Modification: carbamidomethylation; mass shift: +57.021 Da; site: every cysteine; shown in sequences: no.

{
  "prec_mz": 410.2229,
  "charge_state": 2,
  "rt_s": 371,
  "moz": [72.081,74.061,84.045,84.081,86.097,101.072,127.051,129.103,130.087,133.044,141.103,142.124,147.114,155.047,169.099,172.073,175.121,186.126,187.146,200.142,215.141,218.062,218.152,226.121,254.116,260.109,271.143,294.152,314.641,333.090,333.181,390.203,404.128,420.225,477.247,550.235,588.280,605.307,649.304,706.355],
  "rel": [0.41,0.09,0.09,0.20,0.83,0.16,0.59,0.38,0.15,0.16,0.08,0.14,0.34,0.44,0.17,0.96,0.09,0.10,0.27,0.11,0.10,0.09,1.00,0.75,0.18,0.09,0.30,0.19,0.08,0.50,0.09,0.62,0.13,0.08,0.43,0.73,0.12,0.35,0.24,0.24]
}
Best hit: ITQGSGTR (prob. 99%)
Source protein: Non-classical export protein 2 (NCE102, Q12207)
Protein's organism: Saccharomyces cerevisiae
Observed mass: 818.431 Da
Order not shown by the fragments: S5-T7
Annotated peaks:
ion	m/z
imm. T	74.061
imm. Q-NH3	84.045
imm. L/I	86.097
imm. Q	101.072
y1	175.121
a2	187.146
b2	215.141
y6-H2O^2	294.152
y4	420.225
y5	477.247
y6-NH3	588.280
y6	605.307
y7	706.355
Probable co-eluting peptide: GNVCGDAK (2+, m/z 410.69): y1 147.114, b2 172.073, y2 218.152, b3 271.143, y3 333.181, y4 390.203, y5 550.235, y6 649.304

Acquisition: The sample was sourced from Saccharomyces cerevisiae. Sample details: method: nano C18 LC, Orbitrap Fusion DDA, label-free. The digestion used trypsin. Ion dissociation was performed by HCD.